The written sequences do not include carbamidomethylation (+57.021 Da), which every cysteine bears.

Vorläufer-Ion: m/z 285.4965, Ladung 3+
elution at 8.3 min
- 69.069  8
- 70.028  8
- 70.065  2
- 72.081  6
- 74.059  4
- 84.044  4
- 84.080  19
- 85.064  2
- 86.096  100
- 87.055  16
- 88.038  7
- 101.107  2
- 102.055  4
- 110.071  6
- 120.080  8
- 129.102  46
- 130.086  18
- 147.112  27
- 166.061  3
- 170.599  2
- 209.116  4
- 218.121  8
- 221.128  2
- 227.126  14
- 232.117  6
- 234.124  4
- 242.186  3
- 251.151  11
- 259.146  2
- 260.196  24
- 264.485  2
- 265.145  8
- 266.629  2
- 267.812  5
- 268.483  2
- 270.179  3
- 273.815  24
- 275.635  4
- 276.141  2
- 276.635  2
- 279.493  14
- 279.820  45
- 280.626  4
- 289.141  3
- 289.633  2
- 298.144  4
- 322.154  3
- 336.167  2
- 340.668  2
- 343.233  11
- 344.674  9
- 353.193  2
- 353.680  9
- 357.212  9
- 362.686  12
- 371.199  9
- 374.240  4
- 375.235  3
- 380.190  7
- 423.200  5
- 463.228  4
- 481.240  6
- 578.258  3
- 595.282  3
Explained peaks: [(74.059, "y1++"), (84.044, "Imm-E-H2O"), (84.080, "Imm-K-NH3"), (86.096, "Imm-L/I"), (87.055, "Imm-N"), (101.107, "Imm-K"), (102.055, "Imm-E"), (110.071, "Imm-H"), (129.102, "y1-H2O"), (130.086, "y1-NH3"), (147.112, "y1"), (232.117, "b4-H2O++"), (242.186, "y2-H2O"), (251.151, "b2"), (260.196, "y2"), (279.493, "prec-H2O+++"), (279.820, "prec-NH3+++"), (289.141, "b5-H2O++"), (289.633, "b5-NH3++"), (298.144, "b5++"), (357.212, "y3-NH3"), (362.686, "y6-NH3++"), (371.199, "y6++"), (374.240, "y3"), (380.190, "b3"), (463.228, "b4-H2O"), (481.240, "b4"), (578.258, "b5-NH3"), (595.282, "b5")]
Candidate peptides:
  IHETNLK, 99%
Modifications: none; Share of listed intensity explained: 69%; Bonds covered: 6 of 6; Species: Homo sapiens; Order not shown by the fragments: none

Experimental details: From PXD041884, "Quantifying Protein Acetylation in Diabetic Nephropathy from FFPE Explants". The origin of the sample is Homo sapiens. Conditions of this sample: material: kidney explant tissue (formalin-fixed paraffin-embedded); clinical group: non-diabetic control. Proteolysis: trypsin. These are CID spectra acquired on 6550 iFunnel Q-TOF LC/MS.